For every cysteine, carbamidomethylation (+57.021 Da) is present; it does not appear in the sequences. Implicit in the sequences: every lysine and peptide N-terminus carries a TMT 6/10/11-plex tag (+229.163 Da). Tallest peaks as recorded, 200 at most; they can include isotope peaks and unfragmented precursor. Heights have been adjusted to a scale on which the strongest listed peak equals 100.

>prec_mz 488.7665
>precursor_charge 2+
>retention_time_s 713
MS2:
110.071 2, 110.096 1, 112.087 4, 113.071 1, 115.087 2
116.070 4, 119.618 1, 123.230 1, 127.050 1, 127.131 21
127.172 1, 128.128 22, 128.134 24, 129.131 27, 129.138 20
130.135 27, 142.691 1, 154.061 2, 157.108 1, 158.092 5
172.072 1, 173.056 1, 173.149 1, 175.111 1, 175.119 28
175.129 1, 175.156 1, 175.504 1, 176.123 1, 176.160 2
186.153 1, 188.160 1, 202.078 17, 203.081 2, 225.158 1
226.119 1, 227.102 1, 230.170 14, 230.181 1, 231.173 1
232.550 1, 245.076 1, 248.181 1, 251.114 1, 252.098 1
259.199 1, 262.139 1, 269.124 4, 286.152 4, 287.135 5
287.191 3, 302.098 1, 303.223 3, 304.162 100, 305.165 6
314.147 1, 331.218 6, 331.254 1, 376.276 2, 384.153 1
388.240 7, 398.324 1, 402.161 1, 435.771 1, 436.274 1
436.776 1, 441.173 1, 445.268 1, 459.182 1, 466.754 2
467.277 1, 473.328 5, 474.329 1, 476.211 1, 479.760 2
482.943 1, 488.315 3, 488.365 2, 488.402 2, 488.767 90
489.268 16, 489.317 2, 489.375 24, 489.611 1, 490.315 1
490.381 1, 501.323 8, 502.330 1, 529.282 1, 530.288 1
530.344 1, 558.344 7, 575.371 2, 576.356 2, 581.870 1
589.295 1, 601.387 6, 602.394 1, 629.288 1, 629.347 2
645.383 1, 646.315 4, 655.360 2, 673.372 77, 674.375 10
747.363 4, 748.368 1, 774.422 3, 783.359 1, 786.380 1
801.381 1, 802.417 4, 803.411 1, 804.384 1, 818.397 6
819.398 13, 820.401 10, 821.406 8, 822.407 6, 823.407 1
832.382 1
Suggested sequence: TGIGDER
Match probability: 98%
Could also be: -
Modifications: only the fixed ones | Elemental formula: C37[13C]4H70N11[15N]O15 | Error: -0.4 ppm | Explained intensity: 77% | Observed mass: 975.518 Da | Stretches of unproven order: none
Matched peaks: 175.119 is y1; 304.162 is y2; 476.211 is y4; 589.295 is y5; 646.315 is y6; 331.218 is b1; 388.240 is b2; 501.323 is b3; 558.344 is b4; 673.372 is b5; 802.417 is b6; 157.108 is y1-H2O; 158.092 is y1-NH3; 286.152 is y2-H2O; 287.135 is y2-NH3; 402.161 is y3-NH3; 459.182 is y4-NH3; 629.288 is y6-NH3; 655.360 is b5-H2O; 303.223 is a1; 473.328 is a3; 774.422 is a6; 479.760 is precursor-H2O^2; 488.767 is precursor^2; 173.056 is int GD; 245.076 is int DE; 302.098 is int GDE; 112.087 is imm(R-NH3); 230.170 is whole tag; 127.131 is tag reporter; 128.128 is tag reporter; 128.134 is tag reporter; 129.131 is tag reporter; 129.138 is tag reporter; 130.135 is tag reporter; 231.173 is whole tag 13C; 305.165 is y2 13C; 474.329 is a3 13C; 489.268 is precursor^2 13C; 502.330 is b3 13C; 674.375 is b5 13C

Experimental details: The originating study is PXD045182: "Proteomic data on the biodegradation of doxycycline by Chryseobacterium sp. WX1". The origin of the sample is Chryseobacterium sp. P567. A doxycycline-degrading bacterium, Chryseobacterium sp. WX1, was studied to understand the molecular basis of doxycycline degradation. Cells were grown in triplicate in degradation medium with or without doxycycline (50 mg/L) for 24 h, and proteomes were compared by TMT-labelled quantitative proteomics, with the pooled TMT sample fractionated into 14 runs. Sample conditions: strain: WX1; material: cells; time: 24 h; medium: doxycycline degradation medium. Proteins were proteolysed with trypsin. For these measurements the instrument was Orbitrap Exploris 480 and fragmentation was done by HCD.